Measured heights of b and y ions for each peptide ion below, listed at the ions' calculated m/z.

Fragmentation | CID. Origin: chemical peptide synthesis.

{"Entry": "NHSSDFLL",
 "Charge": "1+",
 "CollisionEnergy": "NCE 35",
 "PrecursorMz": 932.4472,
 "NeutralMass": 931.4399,
 "mz_array": [801.3526,688.2686,541.2001,818.4043,339.1411,681.3454,426.1732],
 "intensity_array": [100,38,10,6,3,3,1],
 "assignment": ["b7","b6","b5","y7","b3","y6","b4"]}

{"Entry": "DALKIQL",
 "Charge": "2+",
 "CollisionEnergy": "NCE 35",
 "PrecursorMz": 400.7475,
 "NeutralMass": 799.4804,
 "mz_array": [614.4236,669.3930,187.0713,501.3395,300.1554,335.2001,132.1019,373.2445,541.3344,307.7154,428.2504,260.1605,343.2340],
 "intensity_array": [100,51,47,45,20,17,13,9,6,4,4,3,2],
 "assignment": ["y5","b6","b2","y4","b3","b6²⁺","y1","y3","b5","y5²⁺","b4","y2","y6²⁺"]}

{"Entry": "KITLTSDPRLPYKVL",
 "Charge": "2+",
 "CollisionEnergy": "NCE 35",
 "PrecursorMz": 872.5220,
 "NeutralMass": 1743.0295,
 "mz_array": [985.6193,759.4247,806.9747,757.4405,808.4745,751.9325,644.3978,1125.6626,1187.6783,1288.7260,1502.8577,456.3181,557.3657,594.3428,611.8613,619.3813,644.8666,732.4655,428.7424,522.3286,693.3930,701.4086,1012.5786,1385.7787,1401.8101,1222.7155],
 "intensity_array": [100,95,37,27,14,6,5,4,4,4,4,3,3,3,3,3,3,3,2,2,2,2,2,2,2,1],
 "assignment": ["y8","b7","b14²⁺","b13²⁺","y14²⁺","y13²⁺","b6","b10","y10","y11","y13","b4","b5","y10²⁺","b11²⁺","y5","y11²⁺","y6","b8²⁺","y4","b12²⁺","y12²⁺","b9","b12","y12","b11"]}

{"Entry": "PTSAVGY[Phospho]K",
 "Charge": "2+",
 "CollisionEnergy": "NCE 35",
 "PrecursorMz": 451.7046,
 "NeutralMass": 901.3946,
 "mz_array": [704.3015,546.2324,805.3492,199.1077,447.1639,617.2695,357.1768,286.1397,390.1425,756.2964,403.1782,513.2667,147.1128,273.6198,309.1384],
 "intensity_array": [100,31,26,22,19,17,16,5,5,4,3,3,2,2,1],
 "assignment": ["y6","y4","y7","b2","y3","y5","b4","b3","y2","b7","y7²⁺","b6","y1","y4²⁺","y5²⁺"]}

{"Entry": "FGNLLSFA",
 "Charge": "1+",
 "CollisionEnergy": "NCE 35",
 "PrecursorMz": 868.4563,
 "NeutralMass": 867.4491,
 "mz_array": [545.3082,779.4086,632.3402,432.2242,721.3879,319.1401,437.2395,550.3235,664.3665],
 "intensity_array": [100,100,61,21,11,7,7,7,7],
 "assignment": ["b5","b7","b6","b4","y7","b3","y4","y5","y6"]}

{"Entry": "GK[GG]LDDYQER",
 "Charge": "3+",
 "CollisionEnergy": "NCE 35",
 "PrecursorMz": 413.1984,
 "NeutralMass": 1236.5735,
 "mz_array": [432.2201,304.1616,403.6876,469.7143,467.7169,300.1666,298.1454,643.3046,322.1559,595.2834,216.6137,528.2776,264.6425,355.6588,175.1190,710.3104,806.3679,532.2382,590.7833,825.3373],
 "intensity_array": [100,60,40,37,29,26,24,20,14,13,10,10,9,9,8,7,6,5,1,1],
 "assignment": ["y3","y2","b6²⁺","y7²⁺","b7²⁺","b2","y4²⁺","b5","b5²⁺","y4","y3²⁺","b4","b4²⁺","y5²⁺","y1","y5","b6","b8²⁺","y8²⁺","y6"]}

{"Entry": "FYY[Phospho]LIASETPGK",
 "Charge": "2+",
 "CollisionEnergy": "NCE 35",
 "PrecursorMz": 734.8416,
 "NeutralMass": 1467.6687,
 "mz_array": [689.3464,618.3093,667.2527,780.3368,1168.4962,851.3739,301.1870,802.4305,1158.5442,554.1687,915.5146,402.2347,531.2773,1067.4485,938.4059,311.1390,1322.5704,1321.6075,345.1768,579.7758,401.7189,458.2609,309.6583],
 "intensity_array": [100,67,52,46,44,40,36,34,34,32,27,22,17,11,8,6,5,4,3,3,2,2,1],
 "assignment": ["y7","y6","b4","b5","b9","b6","y3","y8","y10","b3","y9","y4","y5","b8","b7","b2","b11","y11","y7²⁺","y10²⁺","y8²⁺","y9²⁺","y6²⁺"]}

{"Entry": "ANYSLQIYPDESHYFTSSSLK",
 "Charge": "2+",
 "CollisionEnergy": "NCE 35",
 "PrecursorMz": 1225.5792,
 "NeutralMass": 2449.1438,
 "mz_array": [1497.6857,1660.7489,1285.6060,1773.8330,1156.5634,1133.0392,953.4727,932.4724,790.4094,769.4091,1051.5074,1069.5312,1400.6328,622.3406,677.3253,887.4202,1007.9915,1518.6859,1681.7493,1901.8916,643.3066,951.4494],
 "intensity_array": [100,65,15,12,9,8,7,6,5,4,4,4,4,3,2,2,2,2,2,2,1,1],
 "assignment": ["y13","y14","y11","y15","y10","y19²⁺","b8","y8","b7","y7","y18²⁺","y9","y12","y6","b6","y15²⁺","y17²⁺","b13","b14","y16","y11²⁺","y16²⁺"]}

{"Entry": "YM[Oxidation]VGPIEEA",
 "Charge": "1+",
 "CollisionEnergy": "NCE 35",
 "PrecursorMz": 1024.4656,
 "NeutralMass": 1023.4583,
 "mz_array": [677.3327,935.4179,714.3668,806.3753,615.2985,558.2770,410.1744,467.1959,564.2487,861.4022,311.1060,348.1401],
 "intensity_array": [100,89,88,70,54,39,5,4,3,3,2,2],
 "assignment": ["b6","b8","y7","b7","y6","y5","b3","b4","b5","y8","b2","y3"]}

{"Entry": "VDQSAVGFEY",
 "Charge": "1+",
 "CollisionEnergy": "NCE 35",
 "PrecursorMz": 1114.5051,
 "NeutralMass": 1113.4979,
 "mz_array": [933.4312,804.3887,600.2988,614.2820,501.2303,685.3192,657.3203,772.3512,900.4098,343.1612,458.1922,515.2136],
 "intensity_array": [100,61,40,29,16,12,11,7,7,3,2,2],
 "assignment": ["b9","b8","b6","y5","b5","y6","b7","y7","y8","b3","y3","y4"]}

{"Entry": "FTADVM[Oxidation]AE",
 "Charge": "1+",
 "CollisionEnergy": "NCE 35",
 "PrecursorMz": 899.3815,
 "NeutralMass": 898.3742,
 "mz_array": [752.3131,681.2913,534.2559,366.1329,651.2654,465.2014,580.2283,435.1874],
 "intensity_array": [100,73,34,31,26,13,10,6],
 "assignment": ["y7","b6","b5","y3","y6","y4","y5","b4"]}